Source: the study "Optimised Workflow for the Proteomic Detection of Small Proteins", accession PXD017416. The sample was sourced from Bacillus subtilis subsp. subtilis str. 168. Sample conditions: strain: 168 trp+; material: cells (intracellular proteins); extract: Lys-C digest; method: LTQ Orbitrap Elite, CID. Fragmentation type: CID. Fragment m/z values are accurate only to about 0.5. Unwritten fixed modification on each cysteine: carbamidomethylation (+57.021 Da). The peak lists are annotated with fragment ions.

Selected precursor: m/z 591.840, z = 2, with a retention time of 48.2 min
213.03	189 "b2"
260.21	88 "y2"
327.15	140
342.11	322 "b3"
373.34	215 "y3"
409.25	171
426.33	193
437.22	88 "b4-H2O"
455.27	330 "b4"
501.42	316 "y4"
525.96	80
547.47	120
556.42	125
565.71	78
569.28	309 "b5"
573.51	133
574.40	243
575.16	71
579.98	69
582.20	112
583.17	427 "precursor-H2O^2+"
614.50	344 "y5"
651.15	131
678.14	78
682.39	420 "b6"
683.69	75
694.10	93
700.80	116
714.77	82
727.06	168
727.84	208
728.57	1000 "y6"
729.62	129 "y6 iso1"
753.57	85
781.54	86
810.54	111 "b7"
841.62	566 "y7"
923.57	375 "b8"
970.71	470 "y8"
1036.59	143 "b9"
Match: [Delta:H(2)C(2)]-ADELNLQILK - 0.85 or something unlisted - 0.15
Mods: an acetaldehyde adduct on the N-terminus | Share of listed intensity explained: 69% | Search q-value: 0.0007 | Source protein: Protein AroA(G) (aroA, P39912) | Organism: Bacillus subtilis | Measured neutral mass: 1181.665 Da